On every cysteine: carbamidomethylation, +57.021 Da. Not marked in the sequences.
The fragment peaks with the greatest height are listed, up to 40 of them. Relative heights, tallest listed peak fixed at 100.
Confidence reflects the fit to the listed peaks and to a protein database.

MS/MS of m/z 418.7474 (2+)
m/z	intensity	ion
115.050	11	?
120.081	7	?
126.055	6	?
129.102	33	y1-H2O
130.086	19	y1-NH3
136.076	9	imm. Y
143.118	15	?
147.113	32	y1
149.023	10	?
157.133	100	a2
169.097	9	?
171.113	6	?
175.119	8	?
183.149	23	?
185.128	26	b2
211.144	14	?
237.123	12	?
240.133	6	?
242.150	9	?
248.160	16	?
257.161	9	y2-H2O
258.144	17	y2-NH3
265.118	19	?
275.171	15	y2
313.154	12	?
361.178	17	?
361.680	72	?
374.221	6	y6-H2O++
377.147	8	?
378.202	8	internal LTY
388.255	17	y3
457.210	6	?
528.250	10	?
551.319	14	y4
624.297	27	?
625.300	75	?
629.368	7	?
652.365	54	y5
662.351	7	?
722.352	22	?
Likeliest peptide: ALTYLQK (prob. 0.99)
Mass error: -0.1 ppm | Explained intensity: 45% | Cleavages seen: 5 of 6 | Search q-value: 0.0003 | Observed mass: 835.480 Da | Residues the ladder does not order: A1-L2

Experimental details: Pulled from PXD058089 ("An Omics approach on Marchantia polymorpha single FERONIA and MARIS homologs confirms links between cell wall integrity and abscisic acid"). The sample material stems from Marchantia polymorpha. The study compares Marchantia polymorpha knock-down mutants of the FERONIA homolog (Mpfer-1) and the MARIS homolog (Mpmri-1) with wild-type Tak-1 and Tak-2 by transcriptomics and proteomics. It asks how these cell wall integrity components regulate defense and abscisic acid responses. Conditions of this sample: run type: fraction series; material: thallus with rhizoids; pooled conditions: Tak-1, Tak-2, Mpfer-1, Mpmri-1; extract: strong cation exchange fractionation; fraction: SCX fraction 5. The digest was prepared with trypsin. The fragmentation method was HCD, and the measurements were made on Q Exactive Plus.